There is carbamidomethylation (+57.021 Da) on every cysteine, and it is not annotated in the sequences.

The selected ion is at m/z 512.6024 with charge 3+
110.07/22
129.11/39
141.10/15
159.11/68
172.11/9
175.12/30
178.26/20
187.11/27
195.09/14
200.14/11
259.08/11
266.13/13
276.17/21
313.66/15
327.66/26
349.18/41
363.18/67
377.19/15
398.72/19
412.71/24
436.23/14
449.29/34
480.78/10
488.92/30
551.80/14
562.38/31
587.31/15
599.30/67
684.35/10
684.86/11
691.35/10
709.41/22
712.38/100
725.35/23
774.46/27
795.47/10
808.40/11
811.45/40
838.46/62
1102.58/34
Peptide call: APGHAPGHVIYFNR (firm, 99%)
Theoretical neutral mass: 1534.7793 Da | Precursor error: +3.9 ppm | Share of listed intensity explained: 50% | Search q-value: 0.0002 | From protein: Hydrolase protein (RHE_CH03013, Q2K5V6) | Location: 132-145 | Residues whose order the peaks leave open: G3-H4, P6-H8, F12-N13
Annotated peaks: 175.12 [y1], 436.23 [y3], 599.30 [y4], 712.38 [y5], 811.45 [y6], 1102.58 [y9], 551.80 [y9^2], 587.31 [y10^2], 684.35 [y12^2], 488.92 [y13^3], 363.18 [b4], 725.35 [b8], 412.71 [b9^2], 141.10 [a2], 195.09 [GH internal], 266.13 [GHA internal], 110.07 [imm H], 684.86 [y12^2 isotope]

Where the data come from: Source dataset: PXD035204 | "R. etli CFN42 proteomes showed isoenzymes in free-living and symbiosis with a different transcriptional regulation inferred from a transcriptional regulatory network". Origin (species): Rhizobium etli CFN 42. Sample conditions: strain: CFN42; material: bacteroids from root nodules; setting: symbiosis with Phaseolus vulgaris; time: 18 days post-inoculation. The peptides result from digestion with trypsin. Note that the data were acquired on LTQ with HCD fragmentation.